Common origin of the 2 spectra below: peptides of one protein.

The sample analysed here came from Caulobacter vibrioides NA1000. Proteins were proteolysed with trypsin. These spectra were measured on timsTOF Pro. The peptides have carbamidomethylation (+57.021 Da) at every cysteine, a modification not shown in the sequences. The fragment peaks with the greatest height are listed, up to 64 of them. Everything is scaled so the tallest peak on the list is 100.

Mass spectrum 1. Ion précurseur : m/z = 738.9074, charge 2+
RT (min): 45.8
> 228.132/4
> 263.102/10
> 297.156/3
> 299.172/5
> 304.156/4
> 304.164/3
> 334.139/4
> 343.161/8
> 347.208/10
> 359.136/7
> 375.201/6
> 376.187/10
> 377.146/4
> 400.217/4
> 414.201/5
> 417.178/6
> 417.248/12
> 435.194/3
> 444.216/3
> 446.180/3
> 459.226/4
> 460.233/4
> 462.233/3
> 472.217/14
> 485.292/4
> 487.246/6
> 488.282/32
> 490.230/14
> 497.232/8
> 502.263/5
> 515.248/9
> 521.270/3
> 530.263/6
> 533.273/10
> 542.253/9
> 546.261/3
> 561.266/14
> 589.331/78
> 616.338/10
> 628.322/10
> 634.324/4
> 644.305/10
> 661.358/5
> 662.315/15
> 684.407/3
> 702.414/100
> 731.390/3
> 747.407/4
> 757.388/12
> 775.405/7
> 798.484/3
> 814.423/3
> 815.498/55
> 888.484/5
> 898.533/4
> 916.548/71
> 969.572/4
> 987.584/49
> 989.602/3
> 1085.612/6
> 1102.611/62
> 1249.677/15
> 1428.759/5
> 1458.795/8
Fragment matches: 304.16 y2+ +ER; 417.25 y3+ +L; 488.28 y4+ +A; 589.33 y5+ +T; 702.41 y6+ +L; 815.50 y7+ +L; 916.55 y8+ +T; 987.58 y9+ +A; 1102.61 y10+ +D; 1249.68 y11+ +F; 228.13 b3+ +GGL; 375.20 b4+ +F; 490.23 b5+ +D; 561.27 b6+ +A; 662.32 b7+ +T; 775.41 b8+ +L; 888.48 b9+ +L; 400.22 y3-NH3+; 684.41 y6-H2O+; 898.53 y8-H2O+; 969.57 y9-H2O+; 485.29 y9-H2O++; 616.34 y11-H2O++; 472.22 b5-H2O+; 644.31 b7-H2O+; 757.39 b8-H2O+; 347.21 a4+; 462.23 a5+; 533.27 a6+; 634.32 a7+; 747.41 a8+; 263.10 internal FD; 334.14 internal FDA; 376.19 internal LFD
Peptide: GGLFDATLLTALER
Probability: 99%

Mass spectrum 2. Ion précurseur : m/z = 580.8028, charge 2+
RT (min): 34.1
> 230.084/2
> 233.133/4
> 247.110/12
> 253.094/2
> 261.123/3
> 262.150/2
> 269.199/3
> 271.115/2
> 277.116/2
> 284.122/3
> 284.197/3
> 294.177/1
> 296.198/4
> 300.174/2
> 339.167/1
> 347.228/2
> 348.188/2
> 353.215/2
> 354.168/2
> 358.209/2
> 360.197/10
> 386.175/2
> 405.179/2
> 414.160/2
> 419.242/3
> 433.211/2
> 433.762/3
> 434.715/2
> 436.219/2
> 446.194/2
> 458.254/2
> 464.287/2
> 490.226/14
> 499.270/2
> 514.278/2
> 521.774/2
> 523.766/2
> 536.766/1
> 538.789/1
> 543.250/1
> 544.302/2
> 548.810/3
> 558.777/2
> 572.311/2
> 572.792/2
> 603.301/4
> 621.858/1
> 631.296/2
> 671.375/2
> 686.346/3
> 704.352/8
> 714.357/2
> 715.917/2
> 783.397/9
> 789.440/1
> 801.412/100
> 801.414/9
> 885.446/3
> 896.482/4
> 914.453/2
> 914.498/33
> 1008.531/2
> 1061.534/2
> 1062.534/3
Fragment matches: 433.21 y3+ +EER; 490.23 y4+ +G; 603.30 y5+ +L; 704.35 y6+ +T; 801.41 y7+ +P; 914.50 y8+ +L; 1061.53 y9+ +M[+15.9949]; 247.11 b2+ +VM[+15.9949]; 360.20 b3+ +L; 671.38 b6+ +PTL; 686.35 y6-H2O+; 783.40 y7-H2O+; 896.48 y8-H2O+; 296.20 b3-CH4SO+; 1062.53 y9+ isotope
Peptide: VM[+15.9949]LPTLGEER
Probability: 99%

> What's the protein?
Lysine--tRNA ligase (lysS, B8GXH3).

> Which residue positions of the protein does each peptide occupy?
GGLFDATLLTALER (180-193), VMLPTLGEER (200-209).

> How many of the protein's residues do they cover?
The coverage comes to 24 of 552 residues, or 4%.